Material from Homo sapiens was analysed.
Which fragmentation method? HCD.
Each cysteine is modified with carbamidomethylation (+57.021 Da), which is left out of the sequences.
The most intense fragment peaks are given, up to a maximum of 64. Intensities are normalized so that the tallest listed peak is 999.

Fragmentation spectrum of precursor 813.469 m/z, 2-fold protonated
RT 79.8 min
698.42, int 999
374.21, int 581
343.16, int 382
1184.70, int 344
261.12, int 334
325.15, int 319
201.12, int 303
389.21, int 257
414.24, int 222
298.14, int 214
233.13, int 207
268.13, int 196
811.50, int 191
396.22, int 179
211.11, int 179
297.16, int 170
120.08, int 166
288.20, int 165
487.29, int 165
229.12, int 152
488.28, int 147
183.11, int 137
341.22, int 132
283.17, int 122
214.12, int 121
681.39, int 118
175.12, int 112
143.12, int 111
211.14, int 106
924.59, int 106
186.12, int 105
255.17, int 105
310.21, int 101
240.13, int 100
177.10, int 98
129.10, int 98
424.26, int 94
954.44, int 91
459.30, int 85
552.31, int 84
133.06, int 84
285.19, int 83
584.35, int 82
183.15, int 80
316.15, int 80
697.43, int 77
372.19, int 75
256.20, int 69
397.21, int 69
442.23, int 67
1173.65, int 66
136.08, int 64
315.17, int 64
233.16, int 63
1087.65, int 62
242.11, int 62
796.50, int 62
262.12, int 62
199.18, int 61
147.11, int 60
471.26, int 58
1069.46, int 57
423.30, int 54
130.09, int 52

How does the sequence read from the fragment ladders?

The precursor ion at m/z 813.469 carries charge 2+, so its neutral mass is 1624.923 Da.

Here is the y series, read from the C-terminus and starting from water plus a proton (19.018):
y1 147.11: +128.09 = K
y3 389.21: +242.10 = a gap (could be N + Q, in either order)
y4 488.28: +99.07 = V
y6 698.42: +210.14 = a gap (could be L/I + P, in either order)
y7 811.50: +113.08 = L/I
y8 924.59: +113.09 = L/I
y9 1087.65: +163.06 = Y
y10 1184.70: +97.05 = P
From the end of the y ladder to the whole peptide (MH+): 441.23 = a gap, left open

b ladder from the N-terminus, baseline proton = 1.007:
b2 229.12: +228.11 = a gap (could be D + L/I, or E + V, or M + P, in either order)
b? 343.16: +114.04 = possibly N, or G + G
b? 442.23: +99.07 = V

Together the steps give <gap 228.11><gap 114.04>VPYLL<gap 210.14>V<gap 242.10>K, with each open stretch written as its mass. Each L may be isoleucine.

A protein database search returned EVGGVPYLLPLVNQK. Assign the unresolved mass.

EV accounts for the 228.11 gap (calc. 228.111).
GG accounts for the 114.04 gap (calc. 114.043).
PL accounts for the 210.14 gap (calc. 210.137).
NQ accounts for the 242.10 gap (calc. 242.102).
The peptide's calculated mass is 1624.919 Da.

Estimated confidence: almost certain, 99%
Annotated peaks:
147.11,y1
389.21,y3
488.28,y4
698.42,y6
811.50,y7
924.59,y8
1087.65,y9
1184.70,y10
229.12,b2
343.16,b4
442.23,b5
129.10,y1-H2O
130.09,y1-NH3
372.19,y3-NH3
471.26,y4-NH3
584.35,y5-NH3
681.39,y6-NH3
211.11,b2-H2O
268.13,b3-H2O
325.15,b4-H2O
201.12,a2
315.17,a4
414.24,a5
183.15,internal LP-CO
186.12,internal VN-CO
211.14,internal LP
214.12,internal VN
233.13,internal PY-CO
261.12,internal PY
310.21,internal PLV
374.21,internal PYL
423.30,internal LPLV
424.26,internal PLVN
487.29,internal PYLL
552.31,internal PLVNQ
697.43,internal PYLLPL
136.08,Y immonium